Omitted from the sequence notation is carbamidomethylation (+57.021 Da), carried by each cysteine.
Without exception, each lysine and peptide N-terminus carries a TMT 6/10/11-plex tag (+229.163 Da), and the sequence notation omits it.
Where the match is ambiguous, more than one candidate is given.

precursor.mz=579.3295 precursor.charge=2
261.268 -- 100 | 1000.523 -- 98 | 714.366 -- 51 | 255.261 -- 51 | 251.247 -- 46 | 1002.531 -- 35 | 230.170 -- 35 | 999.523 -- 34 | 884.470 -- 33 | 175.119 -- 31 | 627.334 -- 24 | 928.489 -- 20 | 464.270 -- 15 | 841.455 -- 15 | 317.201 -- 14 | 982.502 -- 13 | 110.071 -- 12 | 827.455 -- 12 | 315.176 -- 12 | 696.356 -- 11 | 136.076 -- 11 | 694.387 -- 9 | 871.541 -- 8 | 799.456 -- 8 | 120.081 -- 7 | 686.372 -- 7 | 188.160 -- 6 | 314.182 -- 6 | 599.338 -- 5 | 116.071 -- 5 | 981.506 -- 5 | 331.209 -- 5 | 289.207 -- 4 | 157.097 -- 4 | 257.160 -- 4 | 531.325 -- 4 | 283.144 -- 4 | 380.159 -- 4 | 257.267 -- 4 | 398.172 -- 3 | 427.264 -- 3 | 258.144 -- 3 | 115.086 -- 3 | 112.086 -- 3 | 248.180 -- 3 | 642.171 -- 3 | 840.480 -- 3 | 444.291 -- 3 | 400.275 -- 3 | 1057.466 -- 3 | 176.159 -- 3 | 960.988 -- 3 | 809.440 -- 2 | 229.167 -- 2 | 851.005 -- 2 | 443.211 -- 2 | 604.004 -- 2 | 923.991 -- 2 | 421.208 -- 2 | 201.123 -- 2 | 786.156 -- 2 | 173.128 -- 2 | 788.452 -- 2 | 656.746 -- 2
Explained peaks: 175.12 = y1 +R | 331.21 = y3 +GV | 444.29 = y4 +L | 531.33 = y5 +S | 694.39 = y6 +Y | 841.46 = y7 +F | 317.20 = b1 +S | 464.27 = b2 +F | 627.33 = b3 +Y | 714.37 = b4 +S | 827.46 = b5 +L | 884.47 = b6 +G | 257.16 = y2-NH3 | 314.18 = y3-NH3 | 427.26 = y4-NH3 | 696.36 = b4-H2O | 809.44 = b5-H2O | 289.21 = a1 | 599.34 = a3 | 686.37 = a4 | 799.46 = a5 | 258.14 = int(SLG) | 380.16 = int(FYS-H2O) | 398.17 = int(FYS) | 421.21 = int(YSLG) | 112.09 = imm. R-NH3 | 120.08 = imm. F | 136.08 = imm. Y | 230.17 = whole tag
Likeliest peptide: SFYSLGVR
Confidence: secure
Other contenders: none
Elemental formula: C51[13C]4H85N12[15N]O14; Share of listed intensity explained: 40%; Backbone bonds with an ion: 7 of 7; Protein match: Dipeptidase (MGAL_10B022806, A0A8B6DQE9); Measured neutral mass: 1156.644 Da

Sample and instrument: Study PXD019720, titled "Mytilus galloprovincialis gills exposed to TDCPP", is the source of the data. Sample: Mytilus galloprovincialis. The sample: run type: fraction series; material: gills; mixed conditions: control, solvent control (acetone) and TDCPP 10 µg/L at 7 and 28 days; extract: high pH reversed-phase peptide fraction; fraction: fraction 7. Proteolysis: trypsin. The instrument used was LTQ Orbitrap Elite.